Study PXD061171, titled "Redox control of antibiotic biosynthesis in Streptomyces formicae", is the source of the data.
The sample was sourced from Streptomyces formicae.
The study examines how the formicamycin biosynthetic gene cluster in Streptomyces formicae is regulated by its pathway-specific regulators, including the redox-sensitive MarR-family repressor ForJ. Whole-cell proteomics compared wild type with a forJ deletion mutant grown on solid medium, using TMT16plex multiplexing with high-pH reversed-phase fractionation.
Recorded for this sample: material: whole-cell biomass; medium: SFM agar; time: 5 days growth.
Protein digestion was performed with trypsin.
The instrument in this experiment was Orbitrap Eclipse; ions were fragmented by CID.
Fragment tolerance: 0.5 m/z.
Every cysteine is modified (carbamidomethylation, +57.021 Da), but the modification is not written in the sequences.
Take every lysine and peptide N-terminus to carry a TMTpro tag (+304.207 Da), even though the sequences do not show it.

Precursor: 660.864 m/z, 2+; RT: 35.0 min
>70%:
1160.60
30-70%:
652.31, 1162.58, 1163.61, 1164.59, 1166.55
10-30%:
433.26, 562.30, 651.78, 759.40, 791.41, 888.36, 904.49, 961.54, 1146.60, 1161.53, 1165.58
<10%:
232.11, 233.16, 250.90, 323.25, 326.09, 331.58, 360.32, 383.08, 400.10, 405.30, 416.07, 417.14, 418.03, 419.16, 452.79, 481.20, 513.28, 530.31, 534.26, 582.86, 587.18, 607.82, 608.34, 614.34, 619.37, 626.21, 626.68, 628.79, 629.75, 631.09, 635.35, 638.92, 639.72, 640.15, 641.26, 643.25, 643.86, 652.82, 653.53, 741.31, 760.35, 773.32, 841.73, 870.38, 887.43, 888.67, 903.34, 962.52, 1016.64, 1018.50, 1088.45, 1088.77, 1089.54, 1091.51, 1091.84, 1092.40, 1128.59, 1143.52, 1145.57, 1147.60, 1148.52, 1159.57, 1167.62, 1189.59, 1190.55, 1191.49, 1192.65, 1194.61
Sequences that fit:
- QETQLGGQR, confident, 99%
Bond coverage: 7 of 8; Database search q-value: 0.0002; Protein's organism: Streptomyces formicae
Peak assignments: y4-NH3 = 400.10 | y4 = 417.14 | y4 isotope = 418.03 | b1 = 433.26 | y5-NH3 = 513.28 | y5 = 530.31 | b2 = 562.30 | a3 = 635.35 | y6-NH3 = 641.26 | p-H2O++ = 652.31 | y7 = 759.40 | y7 isotope = 760.35 | b4 = 791.41 | y8 = 888.36 | b5 = 904.49 | b6 = 961.54 | b6 isotope = 962.52 | b7 = 1018.50 | b8-H2O = 1128.59 | b8 = 1146.60 | b8 isotope = 1147.60